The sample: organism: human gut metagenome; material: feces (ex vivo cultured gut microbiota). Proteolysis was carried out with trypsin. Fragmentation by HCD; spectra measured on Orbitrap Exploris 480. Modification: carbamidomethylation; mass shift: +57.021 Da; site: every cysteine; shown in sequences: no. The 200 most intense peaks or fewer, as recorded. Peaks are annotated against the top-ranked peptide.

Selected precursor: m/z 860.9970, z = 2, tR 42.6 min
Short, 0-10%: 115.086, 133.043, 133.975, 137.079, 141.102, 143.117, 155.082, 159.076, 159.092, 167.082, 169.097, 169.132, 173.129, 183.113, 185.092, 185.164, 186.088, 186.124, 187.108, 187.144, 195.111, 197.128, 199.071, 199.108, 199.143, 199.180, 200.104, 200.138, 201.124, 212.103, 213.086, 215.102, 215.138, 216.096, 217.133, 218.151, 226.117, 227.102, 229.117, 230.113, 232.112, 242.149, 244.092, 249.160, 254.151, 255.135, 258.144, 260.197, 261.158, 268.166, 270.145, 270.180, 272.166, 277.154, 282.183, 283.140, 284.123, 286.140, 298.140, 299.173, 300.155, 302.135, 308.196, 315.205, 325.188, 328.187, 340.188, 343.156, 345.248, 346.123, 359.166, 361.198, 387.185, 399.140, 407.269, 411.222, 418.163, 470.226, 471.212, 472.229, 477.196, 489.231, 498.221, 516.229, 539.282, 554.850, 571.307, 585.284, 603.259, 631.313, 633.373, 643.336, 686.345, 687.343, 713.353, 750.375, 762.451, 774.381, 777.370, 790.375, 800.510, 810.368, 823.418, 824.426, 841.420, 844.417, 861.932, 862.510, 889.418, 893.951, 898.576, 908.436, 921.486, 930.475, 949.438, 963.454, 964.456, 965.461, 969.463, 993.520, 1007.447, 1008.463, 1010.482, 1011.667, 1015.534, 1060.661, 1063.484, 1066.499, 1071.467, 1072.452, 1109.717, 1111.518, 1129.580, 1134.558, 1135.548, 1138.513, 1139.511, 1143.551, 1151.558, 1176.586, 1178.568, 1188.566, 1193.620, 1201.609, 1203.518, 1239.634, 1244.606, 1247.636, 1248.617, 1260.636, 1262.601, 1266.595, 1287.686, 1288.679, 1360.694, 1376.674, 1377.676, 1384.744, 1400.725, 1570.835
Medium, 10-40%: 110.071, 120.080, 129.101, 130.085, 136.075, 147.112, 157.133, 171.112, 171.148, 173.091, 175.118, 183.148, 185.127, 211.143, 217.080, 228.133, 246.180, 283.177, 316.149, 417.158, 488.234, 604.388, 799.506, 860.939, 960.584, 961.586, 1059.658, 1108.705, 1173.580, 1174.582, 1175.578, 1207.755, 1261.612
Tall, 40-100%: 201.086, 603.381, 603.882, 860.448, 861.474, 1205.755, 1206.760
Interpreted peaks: 1205.755: y12 | 603.381: y12++ | 1206.760: y12 isotope | 603.882: y12++ isotope | 201.086: b2 | 129.101: y1-H2O | 417.158: b4 | 147.112: y1 | 1108.705: y11 | 173.091: a2 | 1207.755: y12 2nd isotope | 604.388: y12++ 2nd isotope | 246.180: y2 | 316.149: internal TDV | 488.234: a5 | 799.506: y8 | 130.085: y1-NH3 | 554.850: y11++ | 298.140: internal TDV-H2O | 516.229: b5 | 1109.717: y11 isotope | 898.576: y9 | 284.123: b3-H2O | 498.221: b5-H2O | 1260.636: b13-NH3 | 418.163: b4 isotope | 308.196: internal PPL | 302.135: b3 | 800.510: y8 isotope | 345.248: y3 | 823.418: b8 | 824.426: b8 isotope | 346.123: internal ETD | 270.180: internal LVG
Top candidate: AETDVPPLVGQGLVVVK
Reliability: 0.99
Modifications: none
Molecular formula: C78H133N19O24
Theoretical neutral mass: 1719.9771 Da
Intensity explained: 35%
Bond coverage: 10 of 16
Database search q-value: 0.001
Cleavage: one end was not made by the enzyme